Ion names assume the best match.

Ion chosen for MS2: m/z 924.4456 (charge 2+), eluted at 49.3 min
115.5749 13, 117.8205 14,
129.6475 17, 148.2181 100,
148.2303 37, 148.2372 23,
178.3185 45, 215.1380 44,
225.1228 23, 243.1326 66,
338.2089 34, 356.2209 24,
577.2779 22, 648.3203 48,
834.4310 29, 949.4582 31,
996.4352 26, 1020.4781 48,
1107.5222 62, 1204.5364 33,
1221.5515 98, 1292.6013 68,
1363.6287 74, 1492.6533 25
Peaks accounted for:
y5	577.2779
y6	648.3203
y8	834.4310
y9	949.4582
y10	1020.4781
y11	1107.5222
y12	1221.5515
y13	1292.6013
y14	1363.6287
y15	1492.6533
b2	243.1326
b3	356.2209
y12-NH3	1204.5364
b2-H2O	225.1228
b3-H2O	338.2089
a2	215.1380
Best hit: ELIEAANSADSVAAETEK 99%
Modifications: none
Molecular formula: C76H126N20O33
Monoisotopic mass: 1846.8796 Da
Precursor mass error: -1.6 ppm
Share of listed intensity explained: 73%
Cleavages seen: 11 of 17
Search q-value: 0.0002
Measured neutral mass: 1846.877 Da

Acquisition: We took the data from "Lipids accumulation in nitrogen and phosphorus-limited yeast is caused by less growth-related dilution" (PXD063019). The study covers Yarrowia lipolytica and Rhodotorula toruloides. The peptides result from digestion with trypsin. Note that fragmentation was by HCD.